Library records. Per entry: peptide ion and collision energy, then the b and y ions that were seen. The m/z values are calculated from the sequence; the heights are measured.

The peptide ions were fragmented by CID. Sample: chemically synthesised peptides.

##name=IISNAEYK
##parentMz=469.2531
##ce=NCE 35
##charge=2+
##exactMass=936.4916
No. | Ion m/z | Relative intensity | annotation
1 | 147.113 | 1 | y1
2 | 227.175 | 23 | b2
3 | 310.176 | 4 | y2
4 | 314.207 | 1 | b3
5 | 356.169 | 1 | y6^2
6 | 412.711 | 1 | y7^2
7 | 428.250 | 1 | b4
8 | 439.219 | 1 | y3
9 | 499.287 | 1 | b5
10 | 510.256 | 1 | y4
11 | 624.299 | 2 | y5
12 | 628.330 | 2 | b6
13 | 711.331 | 100 | y6
14 | 791.393 | 1 | b7
15 | 824.415 | 4 | y7
$$$$

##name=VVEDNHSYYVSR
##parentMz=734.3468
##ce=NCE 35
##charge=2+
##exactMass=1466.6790
No. | Ion m/z | Relative intensity | annotation
1 | 262.151 | 10 | y2
2 | 328.187 | 2 | b3
3 | 347.661 | 1 | b6^2
4 | 361.219 | 10 | y3
5 | 391.177 | 1 | b7^2
6 | 443.214 | 5 | b4
7 | 456.222 | 5 | y7^2
8 | 472.709 | 1 | b8^2
9 | 513.244 | 13 | y8^2
10 | 524.283 | 30 | y4
11 | 554.241 | 4 | b9^2
12 | 557.257 | 5 | b5
13 | 570.757 | 33 | y9^2
14 | 635.278 | 100 | y10^2
15 | 647.291 | 2 | b11^2
16 | 684.813 | 46 | y11^2
17 | 687.346 | 36 | y5
18 | 694.315 | 28 | b6
19 | 774.378 | 77 | y6
20 | 781.348 | 11 | b7
21 | 911.437 | 42 | y7
22 | 944.411 | 12 | b8
23 | 1025.480 | 25 | y8
24 | 1107.474 | 12 | b9
25 | 1140.507 | 17 | y9
26 | 1206.543 | 14 | b10
27 | 1269.549 | 30 | y10
28 | 1293.575 | 3 | b11
29 | 1368.618 | 1 | y11
$$$$

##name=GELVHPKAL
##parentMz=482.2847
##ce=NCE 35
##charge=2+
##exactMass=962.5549
No. | Ion m/z | Relative intensity | annotation
1 | 132.102 | 1 | y1
2 | 187.071 | 14 | b2
3 | 203.139 | 12 | y2
4 | 268.645 | 1 | b5^2
5 | 283.176 | 9 | y5^2
6 | 300.155 | 45 | b3
7 | 317.171 | 1 | b6^2
8 | 331.234 | 14 | y3
9 | 332.711 | 9 | y6^2
10 | 381.219 | 3 | b7^2
11 | 389.253 | 61 | y7^2
12 | 399.224 | 16 | b4
13 | 416.737 | 26 | b8^2
14 | 428.287 | 100 | y4
15 | 453.774 | 2 | y8^2
16 | 536.283 | 71 | b5
17 | 565.346 | 66 | y5
18 | 633.336 | 2 | b6
19 | 664.414 | 36 | y6
20 | 761.430 | 25 | b7
21 | 777.498 | 20 | y7
22 | 832.468 | 4 | b8
23 | 906.541 | 1 | y8
$$$$

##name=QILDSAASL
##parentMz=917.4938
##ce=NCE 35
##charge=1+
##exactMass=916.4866
No. | Ion m/z | Relative intensity | annotation
1 | 290.171 | 1 | y3
2 | 355.234 | 3 | b3
3 | 361.208 | 1 | y4
4 | 448.240 | 3 | y5
5 | 470.261 | 14 | b4
6 | 557.293 | 10 | b5
7 | 563.267 | 9 | y6
8 | 628.330 | 30 | b6
9 | 676.351 | 24 | y7
10 | 699.367 | 98 | b7
11 | 786.399 | 100 | b8
12 | 789.435 | 1 | y8
$$$$

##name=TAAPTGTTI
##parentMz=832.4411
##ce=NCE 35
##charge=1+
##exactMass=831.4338
No. | Ion m/z | Relative intensity | annotation
1 | 391.219 | 1 | y4
2 | 442.230 | 1 | b5
3 | 499.251 | 4 | b6
4 | 589.319 | 100 | y6
5 | 600.299 | 12 | b7
6 | 660.356 | 32 | y7
7 | 701.346 | 10 | b8
$$$$

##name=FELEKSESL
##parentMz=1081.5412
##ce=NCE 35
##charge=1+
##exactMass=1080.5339
No. | Ion m/z | Relative intensity | annotation
1 | 390.202 | 12 | b3
2 | 435.209 | 1 | y4
3 | 519.245 | 49 | b4
4 | 563.304 | 36 | y5
5 | 647.340 | 31 | b5
6 | 692.346 | 19 | y6
7 | 734.372 | 55 | b6
8 | 805.430 | 40 | y7
9 | 863.415 | 100 | b7
10 | 934.473 | 1 | y8
11 | 950.447 | 79 | b8
$$$$

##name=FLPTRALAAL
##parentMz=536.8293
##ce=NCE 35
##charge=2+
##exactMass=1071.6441
No. | Ion m/z | Relative intensity | annotation
1 | 203.139 | 4 | y2
2 | 261.160 | 15 | b2
3 | 274.176 | 4 | y3
4 | 308.184 | 1 | b5^2
5 | 358.213 | 1 | b3
6 | 358.227 | 1 | y7^2
7 | 387.260 | 1 | y4
8 | 400.245 | 1 | b7^2
9 | 406.753 | 100 | y8^2
10 | 435.763 | 3 | b8^2
11 | 458.297 | 1 | y5
12 | 459.260 | 1 | b4
13 | 463.295 | 1 | y9^2
14 | 471.282 | 36 | b9^2
15 | 614.398 | 1 | y6
16 | 615.361 | 2 | b5
17 | 686.398 | 2 | b6
18 | 715.446 | 1 | y7
19 | 799.482 | 12 | b7
20 | 812.499 | 48 | y8
21 | 870.520 | 9 | b8
22 | 925.583 | 1 | y9
23 | 941.557 | 3 | b9
$$$$

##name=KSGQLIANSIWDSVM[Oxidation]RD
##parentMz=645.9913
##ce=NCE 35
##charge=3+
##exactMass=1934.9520
No. | Ion m/z | Relative intensity | annotation
1 | 201.111 | 2 | b4^2
2 | 216.134 | 1 | b2
3 | 219.094 | 1 | y3^2
4 | 268.628 | 1 | y4^2
5 | 273.156 | 2 | b3
6 | 290.146 | 8 | y2
7 | 312.145 | 2 | y5^2
8 | 314.195 | 2 | b6^2
9 | 349.713 | 2 | b7^2
10 | 401.214 | 2 | b4
11 | 406.735 | 1 | b8^2
12 | 437.181 | 24 | y3
13 | 450.251 | 16 | b9^2
14 | 462.698 | 65 | y7^2
15 | 506.793 | 35 | b10^2
16 | 514.298 | 12 | b5
17 | 519.240 | 5 | y8^2
18 | 536.250 | 15 | y4
19 | 562.756 | 5 | y9^2
20 | 599.833 | 34 | b11^2
21 | 623.282 | 34 | y5
22 | 627.382 | 35 | b6
23 | 655.296 | 2 | y11^2
24 | 657.346 | 10 | b12^2
25 | 698.420 | 8 | b7
26 | 700.862 | 10 | b13^2
27 | 711.838 | 2 | y12^2
28 | 738.309 | 44 | y6
29 | 750.396 | 17 | b14^2
30 | 812.462 | 6 | b8
31 | 823.914 | 11 | b15^2
32 | 832.409 | 1 | y14^2
33 | 860.920 | 2 | y15^2
34 | 899.495 | 23 | b9
35 | 901.965 | 9 | b16^2
36 | 904.436 | 6 | y16^2
37 | 924.388 | 100 | y7
38 | 1012.579 | 40 | b10
39 | 1037.472 | 3 | y8
40 | 1124.504 | 1 | y9
41 | 1198.658 | 2 | b11
42 | 1238.547 | 1 | y10
43 | 1309.584 | 1 | y11
44 | 1313.685 | 1 | b12
$$$$

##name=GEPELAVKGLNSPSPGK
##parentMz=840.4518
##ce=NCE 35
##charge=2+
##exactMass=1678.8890
No. | Ion m/z | Relative intensity | annotation
1 | 284.124 | 1 | b3
2 | 301.187 | 7 | y3
3 | 388.219 | 2 | y4
4 | 400.219 | 1 | y8^2
5 | 413.167 | 2 | b4
6 | 441.240 | 1 | b9^2
7 | 485.272 | 6 | y5
8 | 497.782 | 1 | b10^2
9 | 526.251 | 4 | b5
10 | 542.311 | 1 | y11^2
11 | 572.304 | 8 | y6
12 | 577.830 | 3 | y12^2
13 | 597.288 | 11 | b6
14 | 598.320 | 2 | b12^2
15 | 634.372 | 10 | y13^2
16 | 646.846 | 1 | b13^2
17 | 686.347 | 8 | y7
18 | 690.362 | 2 | b14^2
19 | 696.356 | 20 | b7
20 | 698.893 | 1 | y14^2
21 | 738.888 | 10 | b15^2
22 | 747.420 | 100 | y15^2
23 | 767.399 | 11 | b16^2
24 | 799.431 | 11 | y8
25 | 811.941 | 1 | y16^2
26 | 824.451 | 7 | b8
27 | 856.452 | 43 | y9
28 | 881.473 | 3 | b9
29 | 984.547 | 33 | y10
30 | 994.557 | 8 | b10
31 | 1083.616 | 19 | y11
32 | 1108.600 | 8 | b11
33 | 1154.653 | 17 | y12
34 | 1195.632 | 8 | b12
35 | 1267.737 | 3 | y13
36 | 1292.684 | 1 | b13
37 | 1379.717 | 10 | b14
38 | 1396.779 | 2 | y14
39 | 1476.769 | 1 | b15
40 | 1493.832 | 2 | y15
41 | 1533.791 | 3 | b16
$$$$

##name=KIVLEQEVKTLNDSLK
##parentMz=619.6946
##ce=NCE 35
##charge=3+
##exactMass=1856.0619
No. | Ion m/z | Relative intensity | annotation
1 | 242.186 | 2 | b2
2 | 260.197 | 1 | y2
3 | 288.653 | 1 | y5^2
4 | 292.194 | 1 | b5^2
5 | 341.255 | 2 | b3
6 | 345.195 | 1 | y6^2
7 | 347.229 | 7 | y3
8 | 356.224 | 1 | b6^2
9 | 395.719 | 1 | y7^2
10 | 420.745 | 1 | b7^2
11 | 454.339 | 2 | b4
12 | 459.766 | 4 | y8^2
13 | 462.256 | 1 | y4
14 | 470.279 | 1 | b8^2
15 | 509.301 | 9 | y9^2
16 | 534.327 | 1 | b9^2
17 | 573.822 | 1 | y10^2
18 | 576.299 | 5 | y5
19 | 583.381 | 3 | b5
20 | 584.850 | 2 | b10^2
21 | 641.392 | 1 | b11^2
22 | 689.383 | 5 | y6
23 | 698.414 | 2 | b12^2
24 | 702.372 | 5 | y12^2
25 | 711.440 | 1 | b6
26 | 755.927 | 8 | b13^2
27 | 758.914 | 23 | y13^2
28 | 790.430 | 17 | y7
29 | 799.443 | 7 | b14^2
30 | 808.449 | 100 | y14^2
31 | 840.483 | 9 | b7
32 | 855.985 | 7 | b15^2
33 | 864.991 | 84 | y15^2
34 | 918.525 | 6 | y8
35 | 939.551 | 6 | b8
36 | 1017.594 | 2 | y9
37 | 1067.646 | 1 | b9
38 | 1146.636 | 1 | y10
39 | 1168.694 | 1 | b10
40 | 1274.695 | 1 | y11
41 | 1281.778 | 1 | b11
42 | 1395.821 | 1 | b12
43 | 1403.738 | 1 | y12
44 | 1516.822 | 1 | y13
$$$$

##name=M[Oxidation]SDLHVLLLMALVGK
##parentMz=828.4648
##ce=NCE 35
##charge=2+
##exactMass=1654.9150
No. | Ion m/z | Relative intensity | annotation
1 | 235.075 | 2 | b2
2 | 303.203 | 11 | y3
3 | 350.102 | 15 | b3
4 | 366.228 | 1 | y7^2
5 | 406.702 | 1 | b7^2
6 | 416.287 | 12 | y4
7 | 463.186 | 9 | b4
8 | 463.244 | 9 | b8^2
9 | 479.312 | 1 | y9^2
10 | 487.324 | 13 | y5
11 | 519.786 | 10 | b9^2
12 | 585.307 | 15 | b10^2
13 | 597.376 | 16 | y11^2
14 | 600.245 | 37 | b5
15 | 618.364 | 29 | y6
16 | 620.825 | 46 | b11^2
17 | 653.918 | 19 | y12^2
18 | 677.367 | 13 | b12^2
19 | 699.313 | 50 | b6
20 | 711.431 | 16 | y13^2
21 | 726.901 | 4 | b13^2
22 | 731.448 | 33 | y7
23 | 755.412 | 10 | b14^2
24 | 812.397 | 29 | b7
25 | 844.532 | 29 | y8
26 | 925.481 | 26 | b8
27 | 957.617 | 100 | y9
28 | 1038.565 | 34 | b9
29 | 1056.685 | 60 | y10
30 | 1169.606 | 19 | b10
31 | 1193.744 | 48 | y11
32 | 1240.643 | 29 | b11
33 | 1306.828 | 10 | y12
34 | 1353.727 | 24 | b12
35 | 1421.855 | 2 | y13
36 | 1452.795 | 21 | b13
37 | 1508.887 | 3 | y14
38 | 1509.817 | 7 | b14
$$$$

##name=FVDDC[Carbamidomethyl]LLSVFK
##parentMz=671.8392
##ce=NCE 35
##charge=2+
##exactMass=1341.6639
No. | Ion m/z | Relative intensity | annotation
1 | 247.144 | 14 | b2
2 | 294.181 | 12 | y2
3 | 297.186 | 1 | y5^2
4 | 362.171 | 5 | b3
5 | 393.250 | 7 | y3
6 | 433.744 | 1 | y7^2
7 | 477.198 | 7 | b4
8 | 480.282 | 48 | y4
9 | 491.257 | 1 | y8^2
10 | 548.771 | 3 | y9^2
11 | 593.366 | 15 | y5
12 | 598.305 | 4 | y10^2
13 | 637.229 | 4 | b5
14 | 706.450 | 9 | y6
15 | 750.313 | 6 | b6
16 | 863.397 | 20 | b7
17 | 866.480 | 13 | y7
18 | 950.429 | 3 | b8
19 | 981.507 | 14 | y8
20 | 1049.497 | 4 | b9
21 | 1096.534 | 100 | y9
22 | 1195.603 | 3 | y10
23 | 1196.566 | 5 | b10
$$$$

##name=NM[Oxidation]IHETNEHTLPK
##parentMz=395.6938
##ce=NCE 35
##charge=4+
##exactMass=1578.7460
No. | Ion m/z | Relative intensity | annotation
1 | 147.113 | 1 | y1
2 | 179.128 | 1 | y3^2
3 | 199.124 | 1 | y5^3
4 | 229.652 | 1 | y4^2
5 | 244.166 | 2 | y2
6 | 256.618 | 2 | b4^2
7 | 262.086 | 8 | b2
8 | 280.152 | 1 | y7^3
9 | 298.182 | 1 | y5^2
10 | 313.835 | 1 | y8^3
11 | 321.139 | 1 | b5^2
12 | 356.849 | 3 | y9^3
13 | 357.250 | 3 | y3
14 | 362.703 | 3 | y6^2
15 | 371.663 | 100 | b6^2
16 | 374.826 | 4 | b9^3
17 | 402.535 | 5 | y10^3
18 | 408.509 | 1 | b10^3
19 | 419.725 | 2 | y7^2
20 | 428.685 | 1 | b7^2
21 | 440.230 | 71 | y11^3
22 | 446.203 | 2 | b11^3
23 | 458.297 | 3 | y4
24 | 470.248 | 3 | y8^2
25 | 478.554 | 1 | b12^3
26 | 489.242 | 22 | y12^3
27 | 493.206 | 4 | b8^2
28 | 512.229 | 1 | b4
29 | 534.770 | 5 | y9^2
30 | 561.735 | 1 | b9^2
31 | 595.356 | 1 | y5
32 | 603.299 | 1 | y10^2
33 | 612.259 | 1 | b10^2
34 | 641.271 | 1 | b5
35 | 659.841 | 1 | y11^2
36 | 668.801 | 2 | b11^2
37 | 724.399 | 1 | y6
38 | 733.359 | 1 | y12^2
39 | 742.319 | 1 | b6
40 | 856.362 | 1 | b7
41 | 939.489 | 1 | y8
42 | 985.404 | 1 | b8
43 | 1068.532 | 1 | y9
$$$$